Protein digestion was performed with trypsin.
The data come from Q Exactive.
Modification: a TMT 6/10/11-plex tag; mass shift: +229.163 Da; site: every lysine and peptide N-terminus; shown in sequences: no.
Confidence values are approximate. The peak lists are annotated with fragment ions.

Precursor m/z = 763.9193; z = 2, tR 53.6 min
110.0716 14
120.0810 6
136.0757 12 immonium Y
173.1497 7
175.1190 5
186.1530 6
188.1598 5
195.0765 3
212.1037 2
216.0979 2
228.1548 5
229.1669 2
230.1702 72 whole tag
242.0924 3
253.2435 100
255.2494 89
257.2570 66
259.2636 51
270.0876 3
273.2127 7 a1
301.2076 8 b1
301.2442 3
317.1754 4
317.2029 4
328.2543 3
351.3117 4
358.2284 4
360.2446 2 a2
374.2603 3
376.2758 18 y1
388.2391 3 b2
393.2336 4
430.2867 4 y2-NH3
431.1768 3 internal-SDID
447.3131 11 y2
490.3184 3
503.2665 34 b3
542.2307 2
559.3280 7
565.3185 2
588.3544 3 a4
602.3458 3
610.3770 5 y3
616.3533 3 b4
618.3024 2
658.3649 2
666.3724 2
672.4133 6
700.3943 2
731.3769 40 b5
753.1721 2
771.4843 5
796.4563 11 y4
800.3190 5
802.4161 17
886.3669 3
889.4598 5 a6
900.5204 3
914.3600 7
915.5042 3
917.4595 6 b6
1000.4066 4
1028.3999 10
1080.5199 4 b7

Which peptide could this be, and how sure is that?
ASDIDWYAK 0.99

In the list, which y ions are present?
y1, y2, y3 and y4.

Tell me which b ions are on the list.
b1, b2, b3, b4, b5, b6 and b7.

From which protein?
Ubiquinone biosynthesis protein (KIW84_040665, A0A9D4X631, Pisum sativum), residues 224 to 232.